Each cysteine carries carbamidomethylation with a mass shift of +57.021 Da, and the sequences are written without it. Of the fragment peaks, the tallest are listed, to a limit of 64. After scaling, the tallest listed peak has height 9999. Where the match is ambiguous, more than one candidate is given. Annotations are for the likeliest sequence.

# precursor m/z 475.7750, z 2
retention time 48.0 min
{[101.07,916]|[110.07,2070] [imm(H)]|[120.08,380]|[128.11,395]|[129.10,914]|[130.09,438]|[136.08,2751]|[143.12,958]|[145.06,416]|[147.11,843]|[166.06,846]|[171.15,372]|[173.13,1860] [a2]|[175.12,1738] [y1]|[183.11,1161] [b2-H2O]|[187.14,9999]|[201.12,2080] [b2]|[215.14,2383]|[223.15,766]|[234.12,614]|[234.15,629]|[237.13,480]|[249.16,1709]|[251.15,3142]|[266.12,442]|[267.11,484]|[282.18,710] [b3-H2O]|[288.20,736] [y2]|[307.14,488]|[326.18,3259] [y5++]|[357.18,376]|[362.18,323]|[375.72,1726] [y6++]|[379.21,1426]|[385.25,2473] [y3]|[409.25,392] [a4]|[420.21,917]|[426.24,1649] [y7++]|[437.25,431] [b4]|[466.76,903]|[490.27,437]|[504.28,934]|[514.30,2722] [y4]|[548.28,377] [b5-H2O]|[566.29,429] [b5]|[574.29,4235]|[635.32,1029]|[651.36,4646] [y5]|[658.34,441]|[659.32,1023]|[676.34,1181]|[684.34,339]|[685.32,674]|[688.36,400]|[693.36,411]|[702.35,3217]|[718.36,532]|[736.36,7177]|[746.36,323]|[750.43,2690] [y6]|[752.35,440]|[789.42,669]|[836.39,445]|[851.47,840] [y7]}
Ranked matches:
- VTVHEPIR | secure
Mods: none
Molecular formula: C42H71N13O12
Calculated monoisotopic mass: 949.5345 Da
Intensity explained: 35%
Cleavages seen: 7 of 7
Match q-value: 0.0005
Specificity: one end was not made by the enzyme

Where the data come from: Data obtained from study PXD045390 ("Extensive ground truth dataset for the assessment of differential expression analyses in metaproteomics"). The peptides come from proteins digested with trypsin. Spectra were recorded on Orbitrap Exploris 480 using HCD fragmentation.